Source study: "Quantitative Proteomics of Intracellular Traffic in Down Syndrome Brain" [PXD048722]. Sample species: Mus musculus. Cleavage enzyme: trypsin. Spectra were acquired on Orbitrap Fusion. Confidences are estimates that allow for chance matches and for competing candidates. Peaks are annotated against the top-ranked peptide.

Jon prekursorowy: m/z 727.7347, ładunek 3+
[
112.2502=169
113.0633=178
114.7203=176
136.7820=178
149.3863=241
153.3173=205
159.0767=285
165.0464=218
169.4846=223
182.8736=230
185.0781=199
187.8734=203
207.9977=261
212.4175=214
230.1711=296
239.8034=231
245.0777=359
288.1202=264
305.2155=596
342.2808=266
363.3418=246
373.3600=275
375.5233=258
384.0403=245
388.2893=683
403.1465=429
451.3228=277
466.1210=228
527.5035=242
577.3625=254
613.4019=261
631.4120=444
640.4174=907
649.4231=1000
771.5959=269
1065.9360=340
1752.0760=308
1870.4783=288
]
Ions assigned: [(451.3228, "y1 +K(+304.21)"), (649.4231, "y3 +PT"), (640.4174, "y6++ +PTK(+304.21)"), (159.0767, "b2 +SA"), (288.1202, "b3 +E"), (403.1465, "b4 +D"), (631.4120, "y3-H2O"), (305.2155, "cleaved tag")]
Ranked matches:
1) SAEDEAADLPTK(+304.21)PTK(+304.21), 90%
Calculated mass: 2180.1822 Da | Precursor error: +0.0 ppm | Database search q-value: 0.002 | From protein: PEST proteolytic signal-containing nuclear protein (Pcnp, Q6P8I4)